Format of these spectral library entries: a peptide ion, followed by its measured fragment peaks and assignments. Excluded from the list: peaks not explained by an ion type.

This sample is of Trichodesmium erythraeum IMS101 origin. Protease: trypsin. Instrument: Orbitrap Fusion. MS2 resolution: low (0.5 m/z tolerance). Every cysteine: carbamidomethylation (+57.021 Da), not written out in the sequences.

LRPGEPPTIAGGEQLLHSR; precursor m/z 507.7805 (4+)
* 175.25 10 y1 or b3-H2O++
* 262.30 17 y2
* 270.31 15 b2
* 325.77 7 b6++
* 339.27 15 a3
* 399.32 42 y3
* 400.31 11 y3 isotope
* 406.30 8 b4-H2O
* 424.35 7 b4
* 498.83 15 y9++
* 512.35 38 y4
* 513.33 17 y4 isotope
* 525.34 24 a5 or y10-H2O++
* 534.32 17 y10++
* 553.34 100 b5
* 554.34 39 b5 isotope
* 591.30 7 y11++
* 625.38 24 y5
* 626.38 13 y5 isotope
* 650.37 13 b6
* 651.37 7 b6 isotope
* 702.34 6 b14++
* 736.42 9 y6-NH3
* 753.40 19 y6
* 820.44 8 a8
* 848.42 15 b8
* 996.46 17 y9
* 997.47 12 y9 isotope
* 1067.48 18 y10
* 1068.50 14 y10 isotope
How sure: 0.99